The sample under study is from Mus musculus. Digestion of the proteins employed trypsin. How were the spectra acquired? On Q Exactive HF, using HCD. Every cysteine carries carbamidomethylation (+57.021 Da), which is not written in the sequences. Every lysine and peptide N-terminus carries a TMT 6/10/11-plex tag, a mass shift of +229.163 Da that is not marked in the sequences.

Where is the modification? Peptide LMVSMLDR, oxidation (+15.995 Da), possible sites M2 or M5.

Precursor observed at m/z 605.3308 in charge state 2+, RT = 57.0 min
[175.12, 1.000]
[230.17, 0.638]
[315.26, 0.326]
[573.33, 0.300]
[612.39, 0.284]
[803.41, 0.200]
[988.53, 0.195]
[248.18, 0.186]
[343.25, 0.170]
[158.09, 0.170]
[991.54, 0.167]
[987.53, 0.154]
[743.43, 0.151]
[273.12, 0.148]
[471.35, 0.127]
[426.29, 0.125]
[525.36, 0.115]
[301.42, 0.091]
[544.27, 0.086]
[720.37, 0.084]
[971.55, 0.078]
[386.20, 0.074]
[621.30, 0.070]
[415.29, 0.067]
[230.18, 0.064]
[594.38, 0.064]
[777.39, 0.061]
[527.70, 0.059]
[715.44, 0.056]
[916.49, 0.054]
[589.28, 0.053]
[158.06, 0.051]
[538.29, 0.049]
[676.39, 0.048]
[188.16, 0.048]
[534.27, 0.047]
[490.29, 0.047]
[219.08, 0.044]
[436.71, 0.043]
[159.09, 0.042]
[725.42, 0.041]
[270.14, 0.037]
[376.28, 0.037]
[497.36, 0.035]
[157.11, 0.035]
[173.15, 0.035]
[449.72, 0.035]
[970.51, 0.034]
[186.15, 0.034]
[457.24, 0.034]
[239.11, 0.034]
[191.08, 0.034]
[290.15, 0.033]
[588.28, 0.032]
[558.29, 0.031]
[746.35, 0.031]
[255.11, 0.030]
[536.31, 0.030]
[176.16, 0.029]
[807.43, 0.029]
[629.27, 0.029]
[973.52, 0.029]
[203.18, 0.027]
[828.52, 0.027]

M2 fits y5 at 621.30, b4 at 676.39 and y6 at 720.37; the alternative, M5, fails to. The answer is M2, corresponding to LM(ox)VSMLDR.

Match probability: 99%
Labelled peaks: 175.12 (y1); 290.15 (y2); 534.27 (y4); 621.30 (y5); 720.37 (y6); 343.25 (b1); 490.29 (b2); 676.39 (b4); 807.43 (b5); 157.11 (y1-H2O); 158.09 (y1-NH3); 273.12 (y2-NH3); 386.20 (y3-NH3); 803.41 (y7-CH4SO); 426.29 (b2-CH4SO); 525.36 (b3-CH4SO); 612.39 (b4-CH4SO); 743.43 (b5-CH4SO); 971.55 (b7-CH4SO); 315.26 (a1); 573.33 (precursor-CH4SO++); 230.17 (whole tag)